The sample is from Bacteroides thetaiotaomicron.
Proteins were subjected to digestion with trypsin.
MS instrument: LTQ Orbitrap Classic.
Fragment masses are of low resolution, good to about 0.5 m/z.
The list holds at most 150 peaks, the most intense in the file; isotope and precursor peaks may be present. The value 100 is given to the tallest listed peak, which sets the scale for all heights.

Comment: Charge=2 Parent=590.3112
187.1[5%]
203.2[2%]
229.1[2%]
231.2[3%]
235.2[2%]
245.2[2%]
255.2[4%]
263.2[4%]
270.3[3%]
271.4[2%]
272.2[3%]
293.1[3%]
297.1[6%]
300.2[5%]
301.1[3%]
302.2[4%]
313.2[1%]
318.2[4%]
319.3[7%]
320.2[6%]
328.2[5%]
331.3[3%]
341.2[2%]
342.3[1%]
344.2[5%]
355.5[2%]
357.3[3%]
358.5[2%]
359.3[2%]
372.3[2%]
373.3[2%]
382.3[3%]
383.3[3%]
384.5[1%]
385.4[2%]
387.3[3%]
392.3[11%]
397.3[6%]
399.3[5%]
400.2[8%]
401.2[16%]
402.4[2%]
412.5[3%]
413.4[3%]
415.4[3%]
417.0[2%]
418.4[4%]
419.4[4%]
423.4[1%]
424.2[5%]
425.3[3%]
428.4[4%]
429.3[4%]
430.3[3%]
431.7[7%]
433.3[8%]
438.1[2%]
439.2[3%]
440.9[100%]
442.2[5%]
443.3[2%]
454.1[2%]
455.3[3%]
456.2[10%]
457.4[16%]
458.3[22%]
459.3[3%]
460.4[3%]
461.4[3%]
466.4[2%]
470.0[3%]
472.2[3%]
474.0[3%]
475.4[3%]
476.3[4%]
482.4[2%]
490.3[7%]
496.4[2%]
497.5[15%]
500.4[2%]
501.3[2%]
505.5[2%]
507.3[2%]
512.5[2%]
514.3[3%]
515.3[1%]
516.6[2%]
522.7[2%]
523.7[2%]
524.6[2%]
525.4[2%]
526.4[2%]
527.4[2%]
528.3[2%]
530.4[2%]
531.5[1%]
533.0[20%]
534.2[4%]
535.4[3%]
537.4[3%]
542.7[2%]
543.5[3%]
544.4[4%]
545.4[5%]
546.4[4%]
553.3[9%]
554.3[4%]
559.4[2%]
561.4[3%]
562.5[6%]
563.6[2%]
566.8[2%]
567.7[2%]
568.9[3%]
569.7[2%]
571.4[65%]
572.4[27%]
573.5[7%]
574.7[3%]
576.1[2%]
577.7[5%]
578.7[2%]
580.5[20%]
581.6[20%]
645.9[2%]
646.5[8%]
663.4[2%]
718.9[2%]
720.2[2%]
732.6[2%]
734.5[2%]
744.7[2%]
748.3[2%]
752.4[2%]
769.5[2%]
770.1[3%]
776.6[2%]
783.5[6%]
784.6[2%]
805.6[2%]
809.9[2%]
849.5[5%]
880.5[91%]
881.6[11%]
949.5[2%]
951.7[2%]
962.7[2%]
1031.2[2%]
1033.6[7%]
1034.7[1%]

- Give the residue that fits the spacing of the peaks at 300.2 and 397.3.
  The gap is 97.1, which matches proline (P), residue mass 97.1.

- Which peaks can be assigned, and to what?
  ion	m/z
y3	331.3
y4	460.4
y5	646.5
y6	783.5
y6++	392.3
y7	880.5
y7++	440.9
y8++	497.5
y9++	533.0
b2	187.1
b3	300.2
b4	397.3
b7	849.5
b9	1033.6
a3	272.2
prec-H2O++	581.6
y6 isotope	784.6
y7 isotope	881.6
b9 isotope	1034.7

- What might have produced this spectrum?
  #1 DALPHWELAK	0.99

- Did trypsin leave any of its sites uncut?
  None present.

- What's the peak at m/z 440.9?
  m/z 440.9 is identified as y7++, representing the last 7 residues (PHWELAK), charge 2+.

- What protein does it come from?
  Serine--tRNA ligase (serS, A0A0P0F2V6), residues 140 to 149.